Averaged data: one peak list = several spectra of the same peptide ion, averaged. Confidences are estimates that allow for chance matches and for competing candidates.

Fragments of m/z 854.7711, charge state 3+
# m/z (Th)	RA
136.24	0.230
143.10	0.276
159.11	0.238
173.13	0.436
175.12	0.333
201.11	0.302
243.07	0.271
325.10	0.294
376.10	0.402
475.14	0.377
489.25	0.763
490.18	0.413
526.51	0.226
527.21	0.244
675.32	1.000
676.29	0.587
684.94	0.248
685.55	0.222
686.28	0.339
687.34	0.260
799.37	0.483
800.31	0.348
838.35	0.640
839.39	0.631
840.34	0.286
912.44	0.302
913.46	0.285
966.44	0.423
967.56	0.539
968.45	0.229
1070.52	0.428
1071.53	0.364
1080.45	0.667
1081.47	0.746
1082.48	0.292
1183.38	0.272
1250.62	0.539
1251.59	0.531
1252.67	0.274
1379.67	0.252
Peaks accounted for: 175.12 y1, 489.25 y4, 675.32 y5, 838.35 y6, 966.44 y7, 1081.47 y8, 1251.59 y10, 1379.67 y11, 1183.38 y20^2, 475.14 b4, 686.28 b6, 799.37 b7, 912.44 b8, 1070.52 b10, 684.94 b13^2, 136.24 imm(Y), 159.11 imm(W), 1071.53 b10 isotope, 1082.48 y8 isotope, 1252.67 y10 isotope
Assignment: VPYDPNLITGIQGLN(deam)QYWSNIR
P(correct): 50%
Close rivals: VPYDPNLITGIQGLNQ(deam)YWSNIR 20%; VPYDPNLITGIQGLNQYWSN(deam)IR 15%; VPYDPNLITGIQ(deam)GLNQYWSNIR 10%

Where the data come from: Sample source (organism): Zea mays. Fragmented by HCD. The fragment scans are low resolution (about ±0.5 m/z).